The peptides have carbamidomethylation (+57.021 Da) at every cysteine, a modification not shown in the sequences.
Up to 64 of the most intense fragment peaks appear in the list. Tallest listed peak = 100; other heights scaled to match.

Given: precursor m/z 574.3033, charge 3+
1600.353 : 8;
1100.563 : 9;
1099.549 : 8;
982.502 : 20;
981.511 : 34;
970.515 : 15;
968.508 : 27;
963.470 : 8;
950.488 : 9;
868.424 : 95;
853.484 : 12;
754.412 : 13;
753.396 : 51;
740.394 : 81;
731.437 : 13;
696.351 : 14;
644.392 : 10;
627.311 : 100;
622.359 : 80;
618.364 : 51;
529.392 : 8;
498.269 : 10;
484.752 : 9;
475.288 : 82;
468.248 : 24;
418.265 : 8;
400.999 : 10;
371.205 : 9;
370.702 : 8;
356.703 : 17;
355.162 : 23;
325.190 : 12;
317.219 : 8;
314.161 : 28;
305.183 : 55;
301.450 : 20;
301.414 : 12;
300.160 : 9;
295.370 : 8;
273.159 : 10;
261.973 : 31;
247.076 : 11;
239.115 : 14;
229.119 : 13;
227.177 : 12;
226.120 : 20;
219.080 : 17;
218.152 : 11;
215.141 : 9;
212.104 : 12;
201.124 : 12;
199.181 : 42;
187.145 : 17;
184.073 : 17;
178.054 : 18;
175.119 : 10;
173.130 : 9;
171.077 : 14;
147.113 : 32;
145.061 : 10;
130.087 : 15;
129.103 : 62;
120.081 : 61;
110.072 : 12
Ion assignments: 147.113 (y1) | 218.152 (y2) | 305.183 (y3) | 418.265 (y4) | 475.288 (y5) | 622.359 (y6) | 753.396 (y7) | 868.424 (y8) | 981.511 (y9) | 145.061 (b2) | 273.159 (b3) | 498.269 (b5) | 627.311 (b6) | 314.161 (b6++) | 740.394 (b7) | 370.702 (b7++) | 853.484 (b8) | 968.508 (b9) | 484.752 (b9++) | 1099.549 (b10) | 129.103 (y1-H2O) | 130.087 (y1-NH3) | 201.124 (y2-NH3) | 950.488 (b9-H2O) | 199.181 (internal LL-CO) | 219.080 (internal DM-CO) | 226.120 (internal PQ) | 227.177 (internal LL) | 229.119 (internal LD) | 247.076 (internal DM) | 355.162 (internal PQE) | 468.248 (internal PQEL) | 120.081 (imm. F)
Best candidate: SGKPQELLDMFGISAK [high]
Modified residues: none; Elemental formula: C76H125N19O24S; Theoretical neutral mass: 1719.8866 Da; Cleavages seen: 13 of 15; Observed mass: 1719.888 Da

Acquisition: Sample organism: Danio rerio. Label-free proteomics of the zebrafish gastrointestinal tract to identify proteins underlying sexual dimorphism in digestion, absorption and drug metabolism. Sample conditions: material: gastrointestinal tract. Protease: trypsin. Which instrument and fragmentation? Q Exactive HF and HCD.